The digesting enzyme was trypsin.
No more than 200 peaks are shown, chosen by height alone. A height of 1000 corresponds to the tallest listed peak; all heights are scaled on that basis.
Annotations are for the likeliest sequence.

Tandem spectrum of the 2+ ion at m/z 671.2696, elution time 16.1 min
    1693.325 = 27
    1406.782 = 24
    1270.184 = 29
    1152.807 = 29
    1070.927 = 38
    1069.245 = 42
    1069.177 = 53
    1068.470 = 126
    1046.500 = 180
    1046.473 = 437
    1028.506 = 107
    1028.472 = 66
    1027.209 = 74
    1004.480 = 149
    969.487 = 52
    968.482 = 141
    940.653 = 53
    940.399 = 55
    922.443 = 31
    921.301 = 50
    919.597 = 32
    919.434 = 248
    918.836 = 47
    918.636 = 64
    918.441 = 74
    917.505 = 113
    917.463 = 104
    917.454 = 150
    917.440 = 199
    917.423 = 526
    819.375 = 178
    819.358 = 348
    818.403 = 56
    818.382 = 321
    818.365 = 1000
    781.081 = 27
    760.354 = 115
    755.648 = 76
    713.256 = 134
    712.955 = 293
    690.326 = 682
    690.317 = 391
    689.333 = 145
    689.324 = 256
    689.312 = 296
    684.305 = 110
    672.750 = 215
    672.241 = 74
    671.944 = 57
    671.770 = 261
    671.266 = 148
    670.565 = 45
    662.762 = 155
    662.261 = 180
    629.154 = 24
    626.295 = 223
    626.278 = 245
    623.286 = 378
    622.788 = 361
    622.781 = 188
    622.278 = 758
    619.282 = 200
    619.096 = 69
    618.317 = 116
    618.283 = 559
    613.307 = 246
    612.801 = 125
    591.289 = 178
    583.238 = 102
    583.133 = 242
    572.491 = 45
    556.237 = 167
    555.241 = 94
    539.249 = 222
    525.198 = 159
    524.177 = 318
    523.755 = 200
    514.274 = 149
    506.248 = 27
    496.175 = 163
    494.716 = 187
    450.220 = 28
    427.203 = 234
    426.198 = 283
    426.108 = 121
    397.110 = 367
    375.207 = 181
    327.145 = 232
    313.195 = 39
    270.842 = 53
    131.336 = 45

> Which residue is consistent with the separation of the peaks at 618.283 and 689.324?
The gap equals 71.041 and corresponds to alanine (A), which has a residue mass of 71.037.

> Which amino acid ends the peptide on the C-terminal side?
It is arginine (R).

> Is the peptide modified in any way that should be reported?
Yes, this peptide carries phosphorylation on S1.

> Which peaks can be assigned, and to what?
618.28: y6, 689.32: y7 +A, 818.37: y8 +E, 917.44: y9 +V, 1046.47: y10 +E, 524.18: b5, 450.22: y9-H2O++, 1028.47: y10-H2O, 426.20: b5-H3PO4, 555.24: b6-H3PO4, 626.28: b7-H3PO4, 940.40: b11-H3PO4, 622.28: p-H3PO4++, 662.26: p-H2O++, 671.27: p++, 619.28: y6 iso1, 622.78: p-H3PO4++ iso1, 662.76: p-H2O++ iso1

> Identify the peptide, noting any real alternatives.
S(+79.97)GAEVEAGDAAER, 99%